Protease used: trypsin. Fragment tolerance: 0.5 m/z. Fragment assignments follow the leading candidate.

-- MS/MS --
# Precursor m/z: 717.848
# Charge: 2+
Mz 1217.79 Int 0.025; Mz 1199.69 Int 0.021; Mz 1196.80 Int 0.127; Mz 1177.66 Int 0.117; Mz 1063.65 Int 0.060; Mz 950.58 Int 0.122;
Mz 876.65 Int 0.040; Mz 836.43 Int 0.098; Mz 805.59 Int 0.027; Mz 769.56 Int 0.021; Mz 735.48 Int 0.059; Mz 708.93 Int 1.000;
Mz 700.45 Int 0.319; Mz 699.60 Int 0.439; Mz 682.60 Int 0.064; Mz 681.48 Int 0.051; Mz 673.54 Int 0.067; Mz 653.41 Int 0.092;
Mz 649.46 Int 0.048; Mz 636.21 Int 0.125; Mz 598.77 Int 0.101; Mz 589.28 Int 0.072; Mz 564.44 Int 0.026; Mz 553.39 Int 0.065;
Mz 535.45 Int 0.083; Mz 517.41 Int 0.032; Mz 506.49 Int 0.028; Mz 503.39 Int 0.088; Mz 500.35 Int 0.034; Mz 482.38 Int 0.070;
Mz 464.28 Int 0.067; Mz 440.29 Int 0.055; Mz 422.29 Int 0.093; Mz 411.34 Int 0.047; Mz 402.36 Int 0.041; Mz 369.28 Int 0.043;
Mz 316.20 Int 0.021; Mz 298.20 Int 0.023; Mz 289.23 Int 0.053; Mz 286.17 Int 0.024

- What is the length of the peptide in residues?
  12 residues.

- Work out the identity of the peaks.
  735.48: y(6)
836.43: y(7) +T
950.58: y(8) +N
1063.65: y(9) +L
1177.66: y(10) +N
589.28: y(10)^2
653.41: y(11)^2 +K
1217.79: b(10)
1199.69: b(10)-18
636.21: y(5) or b(11)-18^2
708.93: precursor-18^2

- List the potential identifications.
  EKNLNTVC[Carbamidomethyl]EEAK (confidence 99%)

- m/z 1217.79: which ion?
  Assignment for m/z 1217.79: b(10), i.e. the first 10 residues (EKNLNTVCEE), charge 1+.